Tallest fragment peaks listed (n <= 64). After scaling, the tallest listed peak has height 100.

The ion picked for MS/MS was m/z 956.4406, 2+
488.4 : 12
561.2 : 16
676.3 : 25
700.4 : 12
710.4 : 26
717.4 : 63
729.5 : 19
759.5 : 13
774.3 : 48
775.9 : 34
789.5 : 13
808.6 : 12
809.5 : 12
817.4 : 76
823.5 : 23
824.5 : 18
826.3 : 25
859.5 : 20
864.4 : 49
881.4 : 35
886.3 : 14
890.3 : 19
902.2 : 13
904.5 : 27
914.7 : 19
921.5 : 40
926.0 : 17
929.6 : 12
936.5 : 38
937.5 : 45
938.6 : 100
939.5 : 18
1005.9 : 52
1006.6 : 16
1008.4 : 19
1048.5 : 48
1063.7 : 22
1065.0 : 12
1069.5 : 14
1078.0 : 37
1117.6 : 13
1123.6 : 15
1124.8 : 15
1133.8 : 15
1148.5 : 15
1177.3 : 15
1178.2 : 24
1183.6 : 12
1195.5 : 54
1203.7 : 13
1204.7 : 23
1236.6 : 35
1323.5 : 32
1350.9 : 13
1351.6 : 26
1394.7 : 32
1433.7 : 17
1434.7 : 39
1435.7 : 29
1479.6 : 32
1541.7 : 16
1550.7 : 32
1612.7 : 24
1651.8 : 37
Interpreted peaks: y5 = 561.2; y6 +D = 676.3; y7 +L = 789.5; y8 +D = 904.5; y10 +GS = 1048.5; y11 +F = 1195.5; y12 +Q = 1323.5; y13 +A = 1394.7; y14 +F = 1541.7; y15 +A = 1612.7; b7 = 717.4; b8 +F = 864.4; b9 +G = 921.5; b10 +S = 1008.4; b11 +D = 1123.6; b12 +L = 1236.6; b13 +D = 1351.6; b14 +Q = 1479.6; b15 +A = 1550.7; b16 +T = 1651.8; b7-NH3 = 700.4
Interpretation: EVAAFAQFGSDLDQATQN
ID confidence: 98%
Close rivals: nothing close
Modified residues: none
Formula: C82H122N22O31
Calculated mass: 1910.8646 Da
Error: +1.1 ppm
Specificity: one end was not made by the enzyme

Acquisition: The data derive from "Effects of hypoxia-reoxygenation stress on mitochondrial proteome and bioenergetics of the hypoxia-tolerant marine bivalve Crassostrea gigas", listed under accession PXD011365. Species of origin: Magallana gigas. The sample: material: gill mitochondria; extract: phosphoprotein-enriched mitochondrial proteins. Digestion enzyme: trypsin. The fragment scans are low resolution (about ±0.5 m/z).